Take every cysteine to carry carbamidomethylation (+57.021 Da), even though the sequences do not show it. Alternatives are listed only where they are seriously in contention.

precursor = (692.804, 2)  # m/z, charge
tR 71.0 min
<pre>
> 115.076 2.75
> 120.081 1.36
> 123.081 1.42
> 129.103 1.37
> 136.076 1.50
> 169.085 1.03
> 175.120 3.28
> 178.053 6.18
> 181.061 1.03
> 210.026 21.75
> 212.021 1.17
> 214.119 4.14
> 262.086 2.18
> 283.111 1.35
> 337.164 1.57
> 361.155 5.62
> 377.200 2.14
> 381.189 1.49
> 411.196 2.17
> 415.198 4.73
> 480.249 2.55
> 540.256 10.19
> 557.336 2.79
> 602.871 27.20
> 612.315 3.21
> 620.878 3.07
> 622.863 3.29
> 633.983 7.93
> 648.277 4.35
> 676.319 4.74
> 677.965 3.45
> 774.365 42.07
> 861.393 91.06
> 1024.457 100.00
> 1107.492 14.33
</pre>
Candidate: VNM[Oxidation]YSSFYMAR
ID confidence: very high, 99%
Other possibilities: none
Mods: oxidation on M3
Calculated monoisotopic mass: 1383.5951 Da
Intensity explained: 72%
Backbone bonds with an ion: 7 of 10
Protein: Betaine lipid synthase (BTA1, Q6DN05)
Taxon: Chlamydomonas reinhardtii
Neutral mass: 1383.593 Da
Identified fragments: 120.081 = F immonium, 136.076 = Y immonium, 175.120 = y1, 214.119 = b2, 262.086 = internal-NM[Oxidation], 361.155 = b3, 377.200 = y3, 540.256 = y4, 774.365 = y6, 861.393 = y7, 1024.457 = y8, 1107.492 = y9-CH4SO

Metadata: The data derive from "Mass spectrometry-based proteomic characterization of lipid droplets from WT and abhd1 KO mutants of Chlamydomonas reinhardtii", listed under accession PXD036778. This sample is of Chlamydomonas reinhardtii origin. Lipid droplets isolated by sucrose gradient flotation from French-press lysed N-starved cells, detergent and salt washed, trypsin digested, nanoLC-MS/MS on Q Exactive HF, label-free. Sample conditions: material: isolated lipid droplets; treatment: nitrogen starvation; genotype: wild type. Enzyme used for proteolysis: trypsin. Acquisition instrument: Q Exactive HF.